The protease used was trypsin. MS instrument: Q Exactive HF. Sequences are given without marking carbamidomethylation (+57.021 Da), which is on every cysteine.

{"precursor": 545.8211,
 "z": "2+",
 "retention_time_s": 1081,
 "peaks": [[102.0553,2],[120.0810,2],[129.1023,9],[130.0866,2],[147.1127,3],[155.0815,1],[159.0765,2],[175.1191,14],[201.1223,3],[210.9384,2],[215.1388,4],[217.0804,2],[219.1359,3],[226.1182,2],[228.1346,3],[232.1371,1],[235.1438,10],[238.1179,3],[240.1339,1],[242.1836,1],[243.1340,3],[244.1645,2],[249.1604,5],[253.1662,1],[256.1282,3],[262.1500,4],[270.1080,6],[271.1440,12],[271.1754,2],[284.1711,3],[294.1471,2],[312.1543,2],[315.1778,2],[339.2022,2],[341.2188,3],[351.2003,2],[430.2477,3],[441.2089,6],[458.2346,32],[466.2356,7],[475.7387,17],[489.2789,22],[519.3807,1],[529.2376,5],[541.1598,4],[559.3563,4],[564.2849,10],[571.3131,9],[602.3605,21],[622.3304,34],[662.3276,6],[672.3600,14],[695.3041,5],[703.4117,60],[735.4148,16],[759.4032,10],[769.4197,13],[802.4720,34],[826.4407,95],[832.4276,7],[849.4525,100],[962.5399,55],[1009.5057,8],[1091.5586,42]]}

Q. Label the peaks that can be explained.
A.
* 175.1191 = y1
* 466.2356 = y4
* 622.3304 = y6
* 735.4148 = y7
* 849.4525 = y8
* 962.5399 = y9
* 242.1836 = b2
* 832.4276 = y8-NH3
* 339.2022 = b3-NH3
* 228.1346 = int VGA
* 341.2188 = int LNL

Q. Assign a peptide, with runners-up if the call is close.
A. KLNLGVGAYR (99%)
Another precursor seems to contribute: ASEVTLGGSIR, 2+, precursor 545.30. Ions: b2 159.0765, y5 489.2789, y6 602.3605, y7 703.4117, y8 802.4720